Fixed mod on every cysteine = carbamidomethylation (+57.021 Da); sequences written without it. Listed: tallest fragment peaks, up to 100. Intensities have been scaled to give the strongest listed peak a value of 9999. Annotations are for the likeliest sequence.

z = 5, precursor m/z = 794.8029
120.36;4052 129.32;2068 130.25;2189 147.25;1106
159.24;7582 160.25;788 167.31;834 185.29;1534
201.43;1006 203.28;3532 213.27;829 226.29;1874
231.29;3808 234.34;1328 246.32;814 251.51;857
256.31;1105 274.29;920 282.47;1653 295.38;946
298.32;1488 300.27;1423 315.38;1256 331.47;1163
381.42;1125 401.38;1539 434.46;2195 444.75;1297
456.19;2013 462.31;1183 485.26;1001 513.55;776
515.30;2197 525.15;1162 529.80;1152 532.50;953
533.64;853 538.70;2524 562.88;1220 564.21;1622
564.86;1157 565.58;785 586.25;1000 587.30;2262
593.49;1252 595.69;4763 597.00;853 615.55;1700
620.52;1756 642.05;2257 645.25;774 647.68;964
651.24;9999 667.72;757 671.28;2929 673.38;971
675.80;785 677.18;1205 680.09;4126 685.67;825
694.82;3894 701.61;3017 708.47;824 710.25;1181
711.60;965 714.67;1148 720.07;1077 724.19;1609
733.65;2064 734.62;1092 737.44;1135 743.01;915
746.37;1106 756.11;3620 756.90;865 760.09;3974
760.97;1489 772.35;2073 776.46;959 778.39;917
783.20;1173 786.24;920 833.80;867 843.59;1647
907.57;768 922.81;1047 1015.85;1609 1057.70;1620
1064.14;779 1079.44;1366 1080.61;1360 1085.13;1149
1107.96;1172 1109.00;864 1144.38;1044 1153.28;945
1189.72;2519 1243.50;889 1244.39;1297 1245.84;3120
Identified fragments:
147.25  y1
234.34  y2
620.52  y6
1057.70  y10
694.82  y13²⁺
760.09  y14²⁺
1064.14  y18²⁺
1107.96  y19²⁺
1243.50  y22²⁺
565.58  b5
444.75  b8²⁺
587.30  b11²⁺
843.59  b16²⁺
1079.44  b20²⁺
1153.28  b21²⁺
515.30  y5-H2O
645.25  b6-NH3
651.24  b12²⁺ or y12²⁺
120.36  immonium F
159.24  immonium W
What it could be:
1) KVQ(+0.98)HAPPEMGPQPSAEASWQFFMSDKPLNLSVSLSK [weak, 40%]
2) KVQHAPPEMGPQPSAEASWQFFMSDKPLNLSVSLSK selected as M+1 [very weak, 20%]
Observed mass: 3968.978 Da

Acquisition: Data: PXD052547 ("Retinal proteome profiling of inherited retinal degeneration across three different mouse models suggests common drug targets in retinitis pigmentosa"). Species sampled: Mus musculus. The study profiles the retinal proteome of three inherited retinal degeneration mouse models (rd10, RhoP23H/WT and Rpe65 knockout) against age- and sex-matched wild-type mice to find shared disease pathways and drug targets in retinitis pigmentosa. Cohorts were raised at two institutions and measured in three facilities with data-dependent or data-independent acquisition. The runs here are P23H heterozygous retinas from one data-dependent acquisition cohort. The sample: material: retina; genotype: RhoP23H/WT heterozygous; health: retinitis pigmentosa model (autosomal dominant). Digested with trypsin. Note that the data were acquired on Orbitrap Fusion Lumos with HCD fragmentation. The fragment scans are low resolution (about ±0.5 m/z).